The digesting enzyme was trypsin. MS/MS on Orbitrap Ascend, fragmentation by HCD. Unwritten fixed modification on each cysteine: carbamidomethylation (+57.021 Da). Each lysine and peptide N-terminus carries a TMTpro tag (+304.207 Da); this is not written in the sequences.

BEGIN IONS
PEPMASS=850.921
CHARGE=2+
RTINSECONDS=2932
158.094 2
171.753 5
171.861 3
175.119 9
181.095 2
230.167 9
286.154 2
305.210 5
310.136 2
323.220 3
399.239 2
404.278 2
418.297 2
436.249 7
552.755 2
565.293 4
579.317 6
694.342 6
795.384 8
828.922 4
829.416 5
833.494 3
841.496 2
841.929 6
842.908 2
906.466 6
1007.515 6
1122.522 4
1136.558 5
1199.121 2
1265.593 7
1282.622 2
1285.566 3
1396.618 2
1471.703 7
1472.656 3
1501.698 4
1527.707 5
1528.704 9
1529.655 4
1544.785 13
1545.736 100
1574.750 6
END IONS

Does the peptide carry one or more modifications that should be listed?
The answer is no.

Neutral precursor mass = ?
1699.827 Da, calculated as (m/z − 1.00728) × 2.

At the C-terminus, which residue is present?
The residue is arginine (R).

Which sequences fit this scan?
1. MEETPTEYLQR: 0.99

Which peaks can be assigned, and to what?
158.094 y1-NH3, 175.119 y1, 286.154 y2-NH3, 399.239 y3-NH3, 436.249 b1, 565.293 b2, 579.317 y4, 694.342 b3, 795.384 b4, 841.929 prec-H2O(2+), 906.466 y7, 1007.515 y8, 1122.522 b7, 1136.558 y9, 1265.593 y10

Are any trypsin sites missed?
Zero missed sites.